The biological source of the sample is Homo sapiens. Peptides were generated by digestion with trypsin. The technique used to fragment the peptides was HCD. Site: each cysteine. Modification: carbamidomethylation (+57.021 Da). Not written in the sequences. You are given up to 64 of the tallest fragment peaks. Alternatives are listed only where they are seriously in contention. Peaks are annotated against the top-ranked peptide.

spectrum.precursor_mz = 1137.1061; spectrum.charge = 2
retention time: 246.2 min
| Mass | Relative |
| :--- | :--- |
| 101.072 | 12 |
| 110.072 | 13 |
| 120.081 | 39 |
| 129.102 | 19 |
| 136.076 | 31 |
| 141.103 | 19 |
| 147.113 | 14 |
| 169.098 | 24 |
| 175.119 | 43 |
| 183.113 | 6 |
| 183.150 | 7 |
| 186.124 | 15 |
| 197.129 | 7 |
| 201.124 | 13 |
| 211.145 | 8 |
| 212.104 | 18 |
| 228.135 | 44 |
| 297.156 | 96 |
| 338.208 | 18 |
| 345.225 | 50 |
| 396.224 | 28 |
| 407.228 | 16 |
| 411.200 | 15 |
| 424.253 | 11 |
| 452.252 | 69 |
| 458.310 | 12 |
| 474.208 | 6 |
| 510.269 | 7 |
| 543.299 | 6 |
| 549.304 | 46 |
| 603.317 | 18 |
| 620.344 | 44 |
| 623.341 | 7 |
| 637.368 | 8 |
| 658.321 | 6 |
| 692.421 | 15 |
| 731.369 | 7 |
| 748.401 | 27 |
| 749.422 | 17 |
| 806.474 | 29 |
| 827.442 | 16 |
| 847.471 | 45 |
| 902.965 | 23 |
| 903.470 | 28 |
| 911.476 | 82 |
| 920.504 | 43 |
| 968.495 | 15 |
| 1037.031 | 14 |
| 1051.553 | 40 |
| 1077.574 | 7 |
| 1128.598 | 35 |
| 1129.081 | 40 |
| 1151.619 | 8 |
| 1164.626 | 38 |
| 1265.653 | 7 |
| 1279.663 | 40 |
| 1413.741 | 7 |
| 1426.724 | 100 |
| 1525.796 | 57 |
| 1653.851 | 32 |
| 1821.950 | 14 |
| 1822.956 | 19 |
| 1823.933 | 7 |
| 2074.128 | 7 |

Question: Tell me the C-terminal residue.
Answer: Residue: arginine (R).

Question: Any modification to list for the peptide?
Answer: Yes, it carries cyclisation to pyroglutamate on the N-terminus.

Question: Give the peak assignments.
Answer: 175.119 = y1 +R, 345.225 = y3 +GL, 458.310 = y4 +L, 692.421 = y6 +PH, 806.474 = y8 +GG, 920.504 = y9 +N, 1051.553 = y10 +M, 1164.626 = y11 +L, 1279.663 = y12 +D, 1426.724 = y13 +F, 1525.796 = y14 +V, 1653.851 = y15 +Q, 827.442 = y15^2+, 1821.950 = y17 +PA, 911.476 = y17^2+, 968.495 = y18^2+ +N, 338.208 = b3 +(-17.03)-QLL, 452.252 = b4 +N, 549.304 = b5 +P, 620.344 = b6 +A, 748.401 = b7 +Q, 847.471 = b8 +V, 903.470 = y9-NH3, 902.965 = y17-NH3^2+, 603.317 = b6-NH3, 731.369 = b7-NH3, 197.129 = a2, 1128.598 = precursor-NH3^2+, 141.103 = internal-PA-CO, 169.098 = internal-PA, 212.104 = internal-NP, 228.135 = internal-LN, 297.156 = internal-PAQ, 396.224 = internal-LNPA, 411.200 = internal-NPAQ, 658.321 = internal-PAQVFD, 101.072 = Q immonium, 110.072 = H immonium, 120.081 = F immonium, 1822.956 = y17 iso1

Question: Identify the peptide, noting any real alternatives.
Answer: (-17.03)-QLLNPAQVFDLMNGGPHLGLR
Estimated confidence: 0.99

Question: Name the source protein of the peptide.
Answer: Diacylglycerol kinase eta (DGKH, Q86XP1), residues 355 to 375; it is shared, with other genes numbering 1.

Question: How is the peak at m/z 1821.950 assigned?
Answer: m/z: 1821.950 | Ion: y17 | Description: the last 17 residues (PAQVFDLMNGGPHLGLR), charge 1+

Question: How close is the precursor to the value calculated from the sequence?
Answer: The error is +8.4 ppm, given a calculated m/z of 1137.0966.

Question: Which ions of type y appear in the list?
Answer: y1, y3, y4, y6, y8, y9, y10, y11, y12, y13, y14, y15, y17 and y18.